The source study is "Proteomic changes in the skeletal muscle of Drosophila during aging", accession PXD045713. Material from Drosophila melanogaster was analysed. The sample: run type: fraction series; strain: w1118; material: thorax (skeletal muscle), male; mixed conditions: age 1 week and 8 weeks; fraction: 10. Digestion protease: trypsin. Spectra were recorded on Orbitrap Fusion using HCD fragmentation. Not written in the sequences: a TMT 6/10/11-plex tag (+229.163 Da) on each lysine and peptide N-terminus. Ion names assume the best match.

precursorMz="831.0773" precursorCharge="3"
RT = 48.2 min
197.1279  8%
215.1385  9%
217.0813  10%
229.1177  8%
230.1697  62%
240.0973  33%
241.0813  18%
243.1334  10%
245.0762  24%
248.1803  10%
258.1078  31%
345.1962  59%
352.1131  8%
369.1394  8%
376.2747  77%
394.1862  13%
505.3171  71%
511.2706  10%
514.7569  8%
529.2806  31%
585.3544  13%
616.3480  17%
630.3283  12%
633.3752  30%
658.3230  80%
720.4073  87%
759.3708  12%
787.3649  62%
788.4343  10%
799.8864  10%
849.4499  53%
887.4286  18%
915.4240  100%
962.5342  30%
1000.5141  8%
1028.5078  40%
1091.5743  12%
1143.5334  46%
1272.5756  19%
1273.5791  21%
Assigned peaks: 915.42 (b6), 720.41 (y4), 658.32 (b4), 376.27 (y1), 505.32 (y2), 230.17 (intact tag), 787.36 (b5), 345.20 (b1), 849.45 (y5), 1143.53 (b8), 1028.51 (b7), 240.10 (internal-EQ-H2O), 529.28 (b3), 258.11 (internal-EQ), 633.38 (y3), 962.53 (y6), 245.08 (internal-DE), 1273.58 (b9 isotope), 1272.58 (b9), 887.43 (a6), 616.35 (y3-NH3), 1091.57 (y7), 759.37 (a5), 630.33 (a4), 217.08 (internal-SE), 243.13 (internal-EL), 511.27 (b3-H2O), 215.14 (internal-EL-CO), 1000.51 (a7), 229.12 (internal-LD)
Top hit: DPSEEQLDEQELESQEK - 99%
Chemical formula: C98[13C]8H169N23[15N]2O43
Calculated mass: 2490.2015 Da
Mass error: +3.4 ppm
Intensity explained: 91%
Bonds covered: 15 of 16
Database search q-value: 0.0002